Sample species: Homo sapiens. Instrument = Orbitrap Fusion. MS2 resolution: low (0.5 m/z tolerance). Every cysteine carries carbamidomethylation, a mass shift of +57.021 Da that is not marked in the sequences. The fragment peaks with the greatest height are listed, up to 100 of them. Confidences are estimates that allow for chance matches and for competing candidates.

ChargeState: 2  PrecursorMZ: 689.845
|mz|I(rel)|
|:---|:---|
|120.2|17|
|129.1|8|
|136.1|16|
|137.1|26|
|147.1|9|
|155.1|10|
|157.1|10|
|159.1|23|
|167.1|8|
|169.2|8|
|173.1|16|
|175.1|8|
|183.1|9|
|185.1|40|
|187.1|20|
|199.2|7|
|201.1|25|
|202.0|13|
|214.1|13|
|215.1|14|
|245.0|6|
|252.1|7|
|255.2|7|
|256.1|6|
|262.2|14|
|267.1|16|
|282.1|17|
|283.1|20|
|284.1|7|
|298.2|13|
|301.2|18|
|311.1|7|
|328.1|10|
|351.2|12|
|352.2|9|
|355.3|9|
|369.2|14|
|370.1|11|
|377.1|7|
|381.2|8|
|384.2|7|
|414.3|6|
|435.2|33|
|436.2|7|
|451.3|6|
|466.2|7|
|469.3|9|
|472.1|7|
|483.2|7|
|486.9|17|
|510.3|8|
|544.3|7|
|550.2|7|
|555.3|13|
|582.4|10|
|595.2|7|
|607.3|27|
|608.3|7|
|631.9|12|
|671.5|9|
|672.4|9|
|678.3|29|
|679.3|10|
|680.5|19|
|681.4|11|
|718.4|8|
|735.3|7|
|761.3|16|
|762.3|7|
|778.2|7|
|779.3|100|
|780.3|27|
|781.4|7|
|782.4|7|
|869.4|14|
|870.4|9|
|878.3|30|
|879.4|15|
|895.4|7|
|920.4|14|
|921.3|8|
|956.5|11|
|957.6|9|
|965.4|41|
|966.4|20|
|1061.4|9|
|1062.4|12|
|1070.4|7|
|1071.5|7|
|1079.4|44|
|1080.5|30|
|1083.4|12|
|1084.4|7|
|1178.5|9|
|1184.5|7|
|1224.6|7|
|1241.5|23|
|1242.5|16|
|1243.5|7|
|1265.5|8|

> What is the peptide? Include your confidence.
LSVNSVTAGDYSR[Label:13C(6)15N(4)] 99%

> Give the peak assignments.
immonium Y = 136.1 | y1-H2O = 167.1 | a2 = 173.1 | b2-H2O = 183.1 | y1 = 185.1 | b2 = 201.1 | b3-H2O = 282.1 | y7-H2O++ = 381.2 | b4 = 414.3 | y3 = 435.2 | y3 M+1 = 436.2 | y4 = 550.2 | y5 = 607.3 | y5 M+1 = 608.3 | y6 = 678.3 | y6 M+1 = 679.3 | y7-H2O = 761.3 | y7 = 779.3 | y7 M+1 = 780.3 | y8 = 878.3 | y8 M+1 = 879.4 | y9 = 965.4 | y9 M+1 = 966.4 | y10 = 1079.4 | y10 M+1 = 1080.5 | y11 = 1178.5 | y12 = 1265.5

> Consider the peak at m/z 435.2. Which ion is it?
mz=435.2; ion=y3; description=the last 3 residues (YSR), charge 1+

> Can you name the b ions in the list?
b2 and b4.